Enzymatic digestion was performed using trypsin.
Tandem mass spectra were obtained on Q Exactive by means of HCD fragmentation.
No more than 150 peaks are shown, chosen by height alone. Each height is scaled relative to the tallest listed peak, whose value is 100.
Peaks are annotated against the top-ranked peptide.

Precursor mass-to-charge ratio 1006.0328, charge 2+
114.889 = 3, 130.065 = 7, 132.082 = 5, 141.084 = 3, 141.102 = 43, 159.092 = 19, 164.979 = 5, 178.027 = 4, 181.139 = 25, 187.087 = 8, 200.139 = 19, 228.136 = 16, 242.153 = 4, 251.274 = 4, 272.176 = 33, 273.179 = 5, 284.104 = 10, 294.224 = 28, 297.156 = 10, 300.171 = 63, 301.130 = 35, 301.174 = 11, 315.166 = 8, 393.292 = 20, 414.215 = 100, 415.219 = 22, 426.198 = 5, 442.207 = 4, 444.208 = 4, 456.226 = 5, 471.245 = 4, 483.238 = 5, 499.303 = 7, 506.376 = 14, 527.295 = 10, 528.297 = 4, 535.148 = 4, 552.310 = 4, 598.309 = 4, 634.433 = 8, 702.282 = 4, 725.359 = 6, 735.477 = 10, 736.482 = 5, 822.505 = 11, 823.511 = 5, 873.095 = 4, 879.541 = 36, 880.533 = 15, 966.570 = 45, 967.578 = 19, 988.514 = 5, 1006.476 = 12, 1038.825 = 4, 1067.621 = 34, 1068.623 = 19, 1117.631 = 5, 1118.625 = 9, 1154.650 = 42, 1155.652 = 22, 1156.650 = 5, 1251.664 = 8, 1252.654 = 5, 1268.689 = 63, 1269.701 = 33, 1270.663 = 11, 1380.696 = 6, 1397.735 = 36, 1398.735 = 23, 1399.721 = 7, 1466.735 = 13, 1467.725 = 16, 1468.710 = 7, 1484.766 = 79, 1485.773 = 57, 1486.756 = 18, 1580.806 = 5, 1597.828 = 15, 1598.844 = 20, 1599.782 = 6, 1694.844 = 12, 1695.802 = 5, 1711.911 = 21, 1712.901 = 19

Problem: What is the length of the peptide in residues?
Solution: A total of 18 residues.

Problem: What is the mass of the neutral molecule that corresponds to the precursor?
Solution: 2010.051 Da, from (m/z − 1.00728) × 2.

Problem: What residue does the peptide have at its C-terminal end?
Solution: That is arginine (R).

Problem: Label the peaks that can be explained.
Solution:
159.092  imm(W)
181.139  y1
200.139  NL-28 internal
228.136  NL internal
242.153  QL internal
272.176  a2
273.179  a2 13C
294.224  y2
297.156  NLS-18 internal
300.171  b2
301.130  WN internal
301.174  b2 13C
315.166  NLS internal
393.292  y3
414.215  b3
415.219  b3 13C
444.208  NLSE internal
499.303  a4
506.376  y4
527.295  b4
528.297  b4 13C
634.433  y5
725.359  b6-18
735.477  y6
736.482  y6 13C
879.541  y8
966.570  y9
967.578  y9 13C
1067.621  y10
1068.623  y10 13C
1154.650  y11
1155.652  y11 13C
1156.650  y11 13C2
1251.664  y12-17
1268.689  y12
1269.701  y12 13C
1380.696  y13-17
1397.735  y13
1398.735  y13 13C
1484.766  y14
1485.773  y14 13C
1711.911  y16
1712.901  y16 13C

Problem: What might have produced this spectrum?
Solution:
1) IWNLSENSTSGSTQLVLR[Label:13C(6)] | 0.99

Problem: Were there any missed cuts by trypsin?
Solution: None.